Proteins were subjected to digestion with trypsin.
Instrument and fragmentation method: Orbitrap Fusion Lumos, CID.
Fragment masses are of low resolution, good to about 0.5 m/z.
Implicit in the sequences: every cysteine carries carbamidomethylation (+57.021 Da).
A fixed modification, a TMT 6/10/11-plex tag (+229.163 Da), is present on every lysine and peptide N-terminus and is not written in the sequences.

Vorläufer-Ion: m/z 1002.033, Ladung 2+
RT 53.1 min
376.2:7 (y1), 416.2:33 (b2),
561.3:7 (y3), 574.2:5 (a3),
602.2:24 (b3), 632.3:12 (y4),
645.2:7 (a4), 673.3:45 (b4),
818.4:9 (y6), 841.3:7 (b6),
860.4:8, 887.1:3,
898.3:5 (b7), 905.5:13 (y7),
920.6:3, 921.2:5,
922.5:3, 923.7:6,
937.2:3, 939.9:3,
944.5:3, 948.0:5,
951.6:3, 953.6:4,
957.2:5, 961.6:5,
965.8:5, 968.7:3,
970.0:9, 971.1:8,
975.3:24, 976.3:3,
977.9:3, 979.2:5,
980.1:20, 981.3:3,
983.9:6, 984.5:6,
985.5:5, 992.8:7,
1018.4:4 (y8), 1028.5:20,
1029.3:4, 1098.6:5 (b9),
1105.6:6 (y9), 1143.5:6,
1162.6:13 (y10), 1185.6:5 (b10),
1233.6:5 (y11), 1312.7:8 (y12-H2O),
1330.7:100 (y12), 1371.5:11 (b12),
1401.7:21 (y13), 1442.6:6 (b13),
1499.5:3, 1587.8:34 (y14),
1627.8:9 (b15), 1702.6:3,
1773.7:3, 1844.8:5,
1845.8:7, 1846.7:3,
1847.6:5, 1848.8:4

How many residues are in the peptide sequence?
Number of residues: 16.

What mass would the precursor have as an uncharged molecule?
2002.051 Da; that is (m/z − 1.00728) times 2.

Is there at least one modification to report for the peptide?
No.

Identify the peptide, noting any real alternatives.
ADWAPAGSLSGEAGQK
Estimated confidence: very strong

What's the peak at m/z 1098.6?
It is b9 at m/z 1098.6: the first 9 residues (ADWAPAGSL), charge 1+.